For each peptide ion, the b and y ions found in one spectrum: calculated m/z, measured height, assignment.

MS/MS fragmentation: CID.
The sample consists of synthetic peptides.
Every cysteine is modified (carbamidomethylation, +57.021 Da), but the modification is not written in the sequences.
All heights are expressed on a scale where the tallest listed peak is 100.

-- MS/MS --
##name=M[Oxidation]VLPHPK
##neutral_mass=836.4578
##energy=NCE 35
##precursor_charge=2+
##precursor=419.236
m/e       Height    assignment
147.113   2         y1
239.642   1         y4^2
244.166   49        y2
247.111   50        b2
296.184   6         y5^2
297.657   1         b5^2
345.719   1         y6^2
360.195   76        b3
381.224   7         y3
457.248   1         b4
478.277   100       y4
591.361   83        y5
594.307   59        b5
690.430   7         y6
691.360   4         b6

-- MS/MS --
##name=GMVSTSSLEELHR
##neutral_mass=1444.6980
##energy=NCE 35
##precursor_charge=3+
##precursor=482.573
m/e       Height    assignment
175.119   1         y1
189.069   7         b2
213.135   1         y3^2
277.656   1         y4^2
288.138   4         b3
312.178   1         y2
342.177   1         y5^2
375.170   1         b4
398.719   1         y6^2
425.262   1         y3
442.235   1         y7^2
476.217   3         b5
536.275   6         y9^2
554.305   1         y4
563.249   1         b6
579.791   29        y10^2
629.325   100       y11^2
636.300   1         b12^2
650.281   1         b7
683.347   1         y5
694.846   1         y12^2
763.365   1         b8
796.431   1         y6
892.408   1         b9
1071.543  1         y9

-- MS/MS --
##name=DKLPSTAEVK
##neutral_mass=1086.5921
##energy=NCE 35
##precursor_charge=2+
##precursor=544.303
m/e       Height    assignment
244.129   15        b2
246.181   5         y2
271.153   1         b5^2
357.195   30        b7^2
357.213   30        b3
366.200   1         y7^2
375.224   1         y3
421.716   1         b8^2
422.742   1         y8^2
446.261   1         y4
454.266   1         b4
471.251   1         b9^2
486.790   16        y9^2
547.309   1         y5
634.341   1         y6
642.346   1         b6
713.383   1         b7
731.393   100       y7
842.425   8         b8
844.477   31        y8
941.494   2         b9

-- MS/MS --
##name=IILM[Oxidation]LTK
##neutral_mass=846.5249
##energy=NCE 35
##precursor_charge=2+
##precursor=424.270
m/e       Height    assignment
147.113   1         y1
227.175   27        b2
248.160   2         y2
311.186   1         y5^2
340.259   1         b3
361.245   1         y3
367.728   1         y6^2
487.295   1         b4
508.280   3         y4
600.379   2         b5
621.364   100       y5
701.427   3         b6
734.448   6         y6

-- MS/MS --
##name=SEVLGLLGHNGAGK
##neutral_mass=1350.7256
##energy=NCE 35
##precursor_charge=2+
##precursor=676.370
m/e       Height    assignment
204.134   2         y2
217.082   12        b2
275.171   1         y3
316.150   25        b3
320.662   1         y7^2
332.193   5         y4
377.204   1         y8^2
429.234   8         b4
446.236   15        y5
462.257   11        y10^2
486.256   7         b5
518.799   24        y11^2
539.288   2         b11^2
568.333   44        y12^2
574.807   1         b12^2
583.295   24        y6
599.340   20        b6
603.317   2         b13^2
632.854   3         y13^2
640.316   100       y7
712.424   14        b7
753.400   59        y8
769.445   3         b8
866.484   14        y9
906.504   14        b9
923.506   77        y10
1020.547  9         b10
1036.590  20        y11
1077.569  4         b11
1135.658  5         y12
1148.606  14        b12
1205.627  6         b13